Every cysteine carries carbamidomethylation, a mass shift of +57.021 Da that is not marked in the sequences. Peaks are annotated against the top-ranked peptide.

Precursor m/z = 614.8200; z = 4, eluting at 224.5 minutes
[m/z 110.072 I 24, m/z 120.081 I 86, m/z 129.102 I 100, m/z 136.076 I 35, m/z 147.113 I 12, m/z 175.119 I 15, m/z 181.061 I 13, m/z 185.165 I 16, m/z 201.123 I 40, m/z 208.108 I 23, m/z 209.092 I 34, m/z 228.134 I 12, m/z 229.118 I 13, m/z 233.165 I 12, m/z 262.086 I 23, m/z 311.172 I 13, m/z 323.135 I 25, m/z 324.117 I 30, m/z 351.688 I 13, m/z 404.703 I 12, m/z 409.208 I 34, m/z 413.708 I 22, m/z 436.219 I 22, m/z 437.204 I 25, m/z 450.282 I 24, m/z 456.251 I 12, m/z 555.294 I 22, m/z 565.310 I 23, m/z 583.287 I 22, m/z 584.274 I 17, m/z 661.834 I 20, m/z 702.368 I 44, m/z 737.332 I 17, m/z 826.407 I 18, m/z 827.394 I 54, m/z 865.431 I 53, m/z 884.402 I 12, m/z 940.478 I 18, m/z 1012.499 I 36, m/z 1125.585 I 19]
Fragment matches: immonium H at 110.072 | immonium F at 120.081 | y1-H2O at 129.102 | immonium Y at 136.076 | y1 at 147.113 | internal-DL-CO at 201.123 | b2-H2O at 208.108 | b2-NH3 at 209.092 | internal-IN at 228.134 | internal-DL at 229.118 | internal-NM(+15.99) at 262.086 | b3-H2O at 323.135 | b3-NH3 at 324.117 | y5++ at 351.688 | b7-H2O++ at 413.708 | b4-H2O at 436.219 | b4-NH3 at 437.204 | y3 at 450.282 | y4 at 565.310 | b5-H2O at 583.287 | b5-NH3 at 584.274 | y5 at 702.368 | b7-H2O at 826.407 | b7-NH3 at 827.394 | y6 at 865.431 | b8-NH3 at 940.478 | y7 at 1012.499 | y8 at 1125.585
Top candidate: QPDLFKDIINM(+15.99)LFYHDRFK (90%)
Formula: C115H170N28O30S
Calculated mass: 2455.2358 Da
Precursor error: +6.1 ppm
Protein: Glycogen phosphorylase, liver form (PYGL, P06737)
Position in protein: 755-773
Precursor neutral mass: 2455.251 Da
Stretches of unproven order: Q1-M11, R17-F18

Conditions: The origin of the sample is Homo sapiens. Sample conditions: material: primary fibroblasts; treatment: untreated control; extract: cytoplasmic fraction; method: LC-MS/MS data-dependent, Q Exactive, label-free. The digest was prepared with trypsin. Fragment ions were generated by HCD.